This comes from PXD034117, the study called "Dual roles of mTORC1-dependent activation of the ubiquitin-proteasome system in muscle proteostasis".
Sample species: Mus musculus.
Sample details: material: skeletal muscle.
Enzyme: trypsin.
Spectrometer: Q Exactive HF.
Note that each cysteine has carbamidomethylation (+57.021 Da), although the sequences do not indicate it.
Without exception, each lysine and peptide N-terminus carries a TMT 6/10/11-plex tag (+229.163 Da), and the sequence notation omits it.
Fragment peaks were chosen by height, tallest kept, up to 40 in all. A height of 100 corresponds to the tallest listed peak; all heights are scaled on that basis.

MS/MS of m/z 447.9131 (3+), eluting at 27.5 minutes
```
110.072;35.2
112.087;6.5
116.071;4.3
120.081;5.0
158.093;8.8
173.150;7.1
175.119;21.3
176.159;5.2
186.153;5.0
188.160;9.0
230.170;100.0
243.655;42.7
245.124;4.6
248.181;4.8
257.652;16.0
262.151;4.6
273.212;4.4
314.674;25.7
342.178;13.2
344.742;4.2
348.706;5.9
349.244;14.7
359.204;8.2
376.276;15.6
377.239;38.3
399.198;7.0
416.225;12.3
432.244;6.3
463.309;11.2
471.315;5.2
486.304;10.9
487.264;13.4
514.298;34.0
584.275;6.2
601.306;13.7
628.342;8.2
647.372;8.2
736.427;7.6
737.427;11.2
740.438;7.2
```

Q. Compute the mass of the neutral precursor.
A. Using (m/z − 1.00728) × 3, the mass is 1340.717 Da.

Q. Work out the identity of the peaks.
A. y_1 = 175.119; y_2 = 262.151; y_3 = 359.204; y_4 = 416.225; y_5 = 487.264; y_6 = 601.306; b_1 = 377.239; b_2 = 514.298; b_2 2+ = 257.652; b_3 = 628.342; b_3 2+ = 314.674; y_1-NH3 = 158.093; y_2-NH3 = 245.124; y_3-NH3 = 342.178; y_4-NH3 = 399.198; y_6-NH3 = 584.275; a_1 = 349.244; a_2 = 486.304; immonium H = 110.072; immonium R-NH3 = 112.087; immonium F = 120.081; cleaved tag = 230.170

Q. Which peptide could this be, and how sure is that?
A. FHNLNAGPSR (prob. 0.99)

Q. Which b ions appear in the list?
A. b1, b2 and b3.

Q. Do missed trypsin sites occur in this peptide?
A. There are none.

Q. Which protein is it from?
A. Glycerol-3-phosphate dehydrogenase, mitochondrial (Gpd2, Q64521), residues 454 to 463.

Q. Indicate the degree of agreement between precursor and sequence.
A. By calculation the m/z is 447.9124, which means an error of +1.7 ppm.